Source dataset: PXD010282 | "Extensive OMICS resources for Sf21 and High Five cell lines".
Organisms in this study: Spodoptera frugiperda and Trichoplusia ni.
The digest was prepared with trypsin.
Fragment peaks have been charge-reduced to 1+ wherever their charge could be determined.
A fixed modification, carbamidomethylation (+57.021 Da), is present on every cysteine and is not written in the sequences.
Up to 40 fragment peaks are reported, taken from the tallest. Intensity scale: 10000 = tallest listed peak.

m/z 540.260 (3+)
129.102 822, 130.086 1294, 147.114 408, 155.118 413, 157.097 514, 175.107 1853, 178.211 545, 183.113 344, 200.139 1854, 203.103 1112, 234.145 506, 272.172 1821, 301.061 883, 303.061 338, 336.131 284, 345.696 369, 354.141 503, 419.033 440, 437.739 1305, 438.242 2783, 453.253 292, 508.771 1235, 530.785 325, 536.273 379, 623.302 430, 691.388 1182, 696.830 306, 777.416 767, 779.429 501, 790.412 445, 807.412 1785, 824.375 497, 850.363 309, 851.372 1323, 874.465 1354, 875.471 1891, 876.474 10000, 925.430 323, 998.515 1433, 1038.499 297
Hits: {"NLSEHLTSNSSNTSK": 0.90}
Mods: none | Share of listed intensity explained: 16% | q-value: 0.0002 | Precursor neutral mass: 1617.758 Da | Order not fixed by the main ion series: N1-H5, S8-N9, S11-T13
Matched peaks: y1-H2O (129.10), y1-NH3 (130.09), y1 (147.11), a2 (200.14), y2 (234.15), y5 (536.27), y6 (623.30), y8 (824.38), y9 (925.43), y10 (1038.50)